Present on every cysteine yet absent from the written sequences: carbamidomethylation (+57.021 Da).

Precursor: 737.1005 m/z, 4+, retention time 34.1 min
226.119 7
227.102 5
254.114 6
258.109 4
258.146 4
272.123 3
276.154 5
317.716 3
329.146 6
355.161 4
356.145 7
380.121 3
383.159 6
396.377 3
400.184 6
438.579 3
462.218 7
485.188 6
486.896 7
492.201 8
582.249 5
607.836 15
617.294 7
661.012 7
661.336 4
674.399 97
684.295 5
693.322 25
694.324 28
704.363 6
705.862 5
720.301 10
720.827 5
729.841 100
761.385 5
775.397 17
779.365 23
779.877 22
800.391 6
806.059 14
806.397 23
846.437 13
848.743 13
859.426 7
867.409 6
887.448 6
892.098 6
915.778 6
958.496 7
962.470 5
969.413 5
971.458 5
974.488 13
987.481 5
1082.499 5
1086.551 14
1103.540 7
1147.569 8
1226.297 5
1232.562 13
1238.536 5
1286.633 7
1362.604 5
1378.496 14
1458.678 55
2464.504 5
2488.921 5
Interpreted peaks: 276.15 = y2 +EK, 462.22 = y4 +GE, 704.36 = y6 +NK, 775.40 = y7 +A, 846.44 = y8 +A, 974.49 = y9 +Q, 1103.54 = y10 +E, 1232.56 = y11 +E, 1458.68 = y13 +PE, 729.84 = y13^2, 486.90 = y13^3, 779.37 = y14^2 +V, 806.06 = y22^3, 848.74 = y23^3 +Q, 272.12 = b3 +EAA, 694.32 = b13^2, 258.15 = y2-18, 720.83 = y13-18^2, 254.11 = b3-18, 383.16 = b4-18, 582.25 = b6-18, 867.41 = b8-18, 1082.50 = b10-18, 227.10 = internal-PE, 258.11 = internal-EQ, 329.15 = internal-AEQ, 356.15 = internal-PEE, 400.18 = internal-AAEQ, 485.19 = internal-PEEE, 806.40 = y22^3 M+1
What it could be:
- EAAEQAERSQSSIVPEEEQAANKGEEK via the M+1 peak: 90%
PTMs: none
Calculated mass: 2943.3694 Da
Matched intensity: 54%
Source protein: SWI/SNF-related matrix-associated actin-dependent regulator of chromatin subfamily E member 1 (SMARCE1, Q969G3)
Protein positions: 306-332
Organism: Homo sapiens
Neutral mass: 2944.373 Da (M+1 peak)
Residues the ladder does not order: E1-A3, A6-I13, P15-E16, N22-K23, G24-E25, E26-K27

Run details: The origin of the sample is Homo sapiens. The sample: strain: U2OS; treatment: hydroxyurea; time: 2 h; extract: His10-SUMO-2 conjugate purification (denaturing). Protein digestion was performed with trypsin. Frag. method: HCD.